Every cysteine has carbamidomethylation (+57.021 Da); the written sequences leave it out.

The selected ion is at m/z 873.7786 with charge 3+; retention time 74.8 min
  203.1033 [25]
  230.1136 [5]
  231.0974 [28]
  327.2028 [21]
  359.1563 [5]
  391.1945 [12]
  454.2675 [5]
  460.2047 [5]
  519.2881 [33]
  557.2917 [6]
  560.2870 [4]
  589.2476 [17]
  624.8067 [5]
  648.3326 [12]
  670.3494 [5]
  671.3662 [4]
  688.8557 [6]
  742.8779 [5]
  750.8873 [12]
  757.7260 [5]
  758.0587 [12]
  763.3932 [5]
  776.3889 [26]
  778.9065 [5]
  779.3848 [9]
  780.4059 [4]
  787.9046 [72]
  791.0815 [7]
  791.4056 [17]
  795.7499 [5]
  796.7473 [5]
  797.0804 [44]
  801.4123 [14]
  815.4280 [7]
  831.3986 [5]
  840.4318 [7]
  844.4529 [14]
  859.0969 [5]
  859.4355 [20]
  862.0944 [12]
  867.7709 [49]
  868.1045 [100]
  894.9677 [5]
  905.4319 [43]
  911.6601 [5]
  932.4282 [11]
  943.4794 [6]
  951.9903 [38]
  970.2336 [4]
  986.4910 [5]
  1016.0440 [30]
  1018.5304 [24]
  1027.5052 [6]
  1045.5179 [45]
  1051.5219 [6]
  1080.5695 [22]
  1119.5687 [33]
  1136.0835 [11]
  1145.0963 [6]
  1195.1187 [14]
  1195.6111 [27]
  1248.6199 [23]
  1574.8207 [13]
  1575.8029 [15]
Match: TETQEKNTLPTKETIEQEKRSE
P(correct): 0.99
Other contenders: nothing close
Modifications: none | Elemental formula: C108H183N31O44 | Calculated monoisotopic mass: 2618.3035 Da | Matched intensity: 85% | Bonds covered: 17 of 21 | From protein: Thymosin beta-10 (TMSB10, P63313) | Protein positions: 21-42 | Precursor neutral mass: 2618.314 Da
Fragment annotation:
  203.1033 [25] "a2"
  230.1136 [5] "internal TQ"
  231.0974 [28] "b2"
  327.2028 [21] "internal PTK"
  359.1563 [5] "internal ETQ"
  391.1945 [12] "y3"
  454.2675 [5] "unassigned"
  460.2047 [5] "b4"
  519.2881 [33] "y4"
  557.2917 [6] "internal PTKET"
  560.2870 [4] "y9++"
  589.2476 [17] "b5"
  624.8067 [5] "y10++"
  648.3326 [12] "y5"
  670.3494 [5] "unassigned"
  671.3662 [4] "unassigned"
  688.8557 [6] "y11++"
  742.8779 [5] "unassigned"
  750.8873 [12] "b13++"
  757.7260 [5] "unassigned"
  758.0587 [12] "unassigned"
  763.3932 [5] "y19+++"
  776.3889 [26] "y6"
  778.9065 [5] "y13-H2O++"
  779.3848 [9] "y13-NH3++"
  780.4059 [4] "unassigned"
  787.9046 [72] "y13++"
  791.0815 [7] "unassigned"
  791.4056 [17] "unassigned"
  795.7499 [5] "unassigned"
  796.7473 [5] "unassigned"
  797.0804 [44] "y20+++"
  801.4123 [14] "b14++"
  815.4280 [7] "unassigned"
  831.3986 [5] "b7"
  840.4318 [7] "unassigned"
  844.4529 [14] "y14++"
  859.0969 [5] "unassigned"
  859.4355 [20] "unassigned"
  862.0944 [12] "unassigned"
  867.7709 [49] "parent-H2O+++"
  868.1045 [100] "parent-NH3+++"
  894.9677 [5] "y15++"
  905.4319 [43] "y7"
  911.6601 [5] "unassigned"
  932.4282 [11] "b8"
  943.4794 [6] "y16-NH3++"
  951.9903 [38] "y16++"
  970.2336 [4] "unassigned"
  986.4910 [5] "b17++"
  1016.0440 [30] "y17++"
  1018.5304 [24] "y8"
  1027.5052 [6] "b9-H2O"
  1045.5179 [45] "b9"
  1051.5219 [6] "unassigned"
  1080.5695 [22] "y18++"
  1119.5687 [33] "y9"
  1136.0835 [11] "y19-NH3++"
  1145.0963 [6] "unassigned"
  1195.1187 [14] "y20++"
  1195.6111 [27] "y20++ isotope"
  1248.6199 [23] "y10"
  1574.8207 [13] "y13"
  1575.8029 [15] "unassigned"

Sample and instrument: The sample under study is from Homo sapiens. Ions fragmented via HCD.